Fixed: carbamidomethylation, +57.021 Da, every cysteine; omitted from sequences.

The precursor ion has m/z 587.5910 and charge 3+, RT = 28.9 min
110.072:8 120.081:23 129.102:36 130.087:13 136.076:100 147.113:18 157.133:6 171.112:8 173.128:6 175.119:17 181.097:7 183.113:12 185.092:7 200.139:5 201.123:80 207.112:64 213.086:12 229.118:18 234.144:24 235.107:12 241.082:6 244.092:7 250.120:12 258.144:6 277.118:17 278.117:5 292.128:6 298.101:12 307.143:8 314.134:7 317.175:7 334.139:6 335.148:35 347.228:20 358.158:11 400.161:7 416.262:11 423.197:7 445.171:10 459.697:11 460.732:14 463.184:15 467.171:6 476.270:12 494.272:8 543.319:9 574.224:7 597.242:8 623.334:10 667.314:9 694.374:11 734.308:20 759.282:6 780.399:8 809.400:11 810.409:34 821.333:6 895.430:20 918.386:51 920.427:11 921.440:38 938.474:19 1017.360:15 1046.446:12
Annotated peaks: 175.119 y1, 335.148 y2, 597.242 y4, 734.308 y5, 821.333 y6, 918.386 y7, 459.697 y7++, 1046.446 y9, 229.118 b2, 358.158 b3, 201.123 a2, 400.161 internal-HFD, 110.072 imm. H, 120.081 imm. F
Candidate: DIEVEEGAPSHFDCR (99%)
Modifications: only the fixed ones
Mass error: +2.3 ppm
Species: Apis mellifera

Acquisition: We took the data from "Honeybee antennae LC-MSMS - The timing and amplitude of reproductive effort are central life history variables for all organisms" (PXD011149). The sample material stems from Apis mellifera. Digestion enzyme: trypsin. Tandem mass spectra were obtained on Q Exactive.